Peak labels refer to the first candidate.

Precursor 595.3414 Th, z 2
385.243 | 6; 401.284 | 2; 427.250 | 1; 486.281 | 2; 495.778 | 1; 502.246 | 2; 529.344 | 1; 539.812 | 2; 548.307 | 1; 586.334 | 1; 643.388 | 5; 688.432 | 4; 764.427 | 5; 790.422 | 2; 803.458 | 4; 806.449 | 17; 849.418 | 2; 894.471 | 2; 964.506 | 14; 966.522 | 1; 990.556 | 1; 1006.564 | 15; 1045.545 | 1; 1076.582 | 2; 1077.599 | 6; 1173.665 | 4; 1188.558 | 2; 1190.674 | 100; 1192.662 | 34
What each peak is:
* 803.458 = y6
* 688.432 = y5
* 1076.582 = y9
* 502.246 = b5
* 486.281 = y8-18^2
* 586.334 = parent-18^2
Top hit: LSSVDSVLK[hydroxyisobutyryl]R
Probability: 0.40

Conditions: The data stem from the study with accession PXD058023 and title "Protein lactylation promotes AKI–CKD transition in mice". In terms of species, the sample is from Mus musculus. The sample: material: kidney. enzyme=trypsin. The instrument was timsTOF Pro. Peaks come from MaxQuant's processed lists, in which most multiply charged fragments are given as 1+.